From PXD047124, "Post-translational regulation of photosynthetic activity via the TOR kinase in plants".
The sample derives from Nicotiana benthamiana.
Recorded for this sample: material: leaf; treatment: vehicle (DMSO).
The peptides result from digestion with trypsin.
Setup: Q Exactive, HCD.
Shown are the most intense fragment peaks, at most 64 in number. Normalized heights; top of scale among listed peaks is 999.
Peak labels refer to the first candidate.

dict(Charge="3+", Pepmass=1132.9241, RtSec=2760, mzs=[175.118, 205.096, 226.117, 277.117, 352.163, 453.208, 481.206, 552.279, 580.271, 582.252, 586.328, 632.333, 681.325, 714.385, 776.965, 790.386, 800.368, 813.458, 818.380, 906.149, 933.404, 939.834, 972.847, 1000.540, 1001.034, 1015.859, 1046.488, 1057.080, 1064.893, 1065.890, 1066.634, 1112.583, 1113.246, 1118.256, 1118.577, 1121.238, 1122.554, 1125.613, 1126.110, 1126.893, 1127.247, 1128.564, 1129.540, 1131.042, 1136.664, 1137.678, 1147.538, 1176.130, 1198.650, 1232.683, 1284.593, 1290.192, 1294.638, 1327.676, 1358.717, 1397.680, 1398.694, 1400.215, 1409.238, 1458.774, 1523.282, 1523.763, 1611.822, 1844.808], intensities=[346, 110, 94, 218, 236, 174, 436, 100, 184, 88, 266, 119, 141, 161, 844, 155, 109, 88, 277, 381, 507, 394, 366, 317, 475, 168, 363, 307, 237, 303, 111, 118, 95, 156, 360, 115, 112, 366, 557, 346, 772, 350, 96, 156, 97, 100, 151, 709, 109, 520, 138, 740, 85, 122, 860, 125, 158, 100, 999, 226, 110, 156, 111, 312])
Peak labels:
m/z 175.118: y1
m/z 205.096: b2
m/z 226.117: APG internal
m/z 277.117: FE internal
m/z 352.163: b3
m/z 453.208: a4
m/z 481.206: b4
m/z 552.279: a5
m/z 580.271: b5
m/z 681.325: b6
m/z 776.965: y14++
m/z 790.386: a7
m/z 800.368: b7-H2O
m/z 818.380: b7
m/z 933.404: b8
m/z 1000.540: y18++
m/z 1001.034: y18++ 13C
m/z 1015.859: y27+++
m/z 1046.488: b9
m/z 1057.080: y19++
m/z 1064.893: y28+++
m/z 1125.613: y20++
m/z 1126.110: y20++ 13C
m/z 1127.247: parent-NH3+++
m/z 1129.540: b10-H2O
m/z 1131.042: b19++
m/z 1136.664: y11
m/z 1147.538: b10
m/z 1176.130: y21++
m/z 1232.683: y22++
m/z 1284.593: b11
m/z 1290.192: y23++
m/z 1358.717: y24++
m/z 1397.680: b12
m/z 1398.694: b12 13C
m/z 1409.238: y25++
m/z 1458.774: y26++
m/z 1523.282: y27++
m/z 1611.822: b29++
m/z 1844.808: b16
Proposed peptides:
* GFFEVTHDITHLTC[Carbamidomethyl]ADFLRAPGVQTPVIVR [90%]
Modified residues: carbamidomethylation on C14
Calculated mass: 3395.7449 Da
Matched intensity: 74%
Observed mass: 3395.750 Da
Residues the ladder does not order: G1-F2, T13-D16, F17-R19, A20-V29